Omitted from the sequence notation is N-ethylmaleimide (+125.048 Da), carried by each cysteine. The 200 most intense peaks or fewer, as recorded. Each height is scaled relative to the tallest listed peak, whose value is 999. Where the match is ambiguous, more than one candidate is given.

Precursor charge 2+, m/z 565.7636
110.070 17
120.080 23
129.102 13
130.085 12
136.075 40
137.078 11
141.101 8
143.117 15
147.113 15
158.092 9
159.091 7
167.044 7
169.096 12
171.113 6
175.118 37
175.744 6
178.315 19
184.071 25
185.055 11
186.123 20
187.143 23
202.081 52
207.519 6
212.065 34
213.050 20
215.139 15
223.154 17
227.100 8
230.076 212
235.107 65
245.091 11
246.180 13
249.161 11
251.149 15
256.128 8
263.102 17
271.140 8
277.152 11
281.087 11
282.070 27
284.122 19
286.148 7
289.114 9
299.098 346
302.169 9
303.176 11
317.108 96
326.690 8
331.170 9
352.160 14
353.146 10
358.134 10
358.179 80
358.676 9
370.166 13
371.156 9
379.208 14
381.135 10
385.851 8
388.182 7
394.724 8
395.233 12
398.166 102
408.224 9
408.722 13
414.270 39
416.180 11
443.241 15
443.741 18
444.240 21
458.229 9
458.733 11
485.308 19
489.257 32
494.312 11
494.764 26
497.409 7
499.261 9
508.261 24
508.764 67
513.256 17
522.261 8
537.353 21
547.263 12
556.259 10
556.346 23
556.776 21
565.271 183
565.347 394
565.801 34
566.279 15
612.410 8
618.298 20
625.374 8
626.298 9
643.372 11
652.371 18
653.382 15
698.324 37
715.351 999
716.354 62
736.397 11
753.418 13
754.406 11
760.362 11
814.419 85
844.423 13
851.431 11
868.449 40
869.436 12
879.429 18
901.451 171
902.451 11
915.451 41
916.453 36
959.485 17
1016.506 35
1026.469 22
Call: NDSVPEWQR
Estimated probability: 0.99
Chemical formula: C48H71N15O17
Calculated monoisotopic mass: 1129.5152 Da
Precursor mass error: -2.3 ppm
Observed mass: 1129.513 Da
Order not shown by the fragments: N1-D2
Labelled peaks: 715.351 y5, 299.098 b3-H2O, 230.076 b2, 901.451 y7, 398.166 b4-H2O, 317.108 b3, 814.419 y6, 358.179 y5++, 716.354 y5 13C, 202.081 a2, 698.324 y5-NH3, 175.118 y1, 212.065 b2-H2O, 489.257 y3, 213.050 b2-NH3, 618.298 y4, 303.176 y2, 416.180 b4, 902.451 y7 13C, 289.114 a3, 158.092 y1-NH3, 227.100 int. PE, 388.182 a4, 159.091 immonium W, 286.148 y2-NH3

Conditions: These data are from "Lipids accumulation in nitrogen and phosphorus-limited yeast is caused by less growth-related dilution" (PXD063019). The study's record names Yarrowia lipolytica and Rhodotorula toruloides. The proteins underwent trypsin digestion. The peptide ions were fragmented by HCD.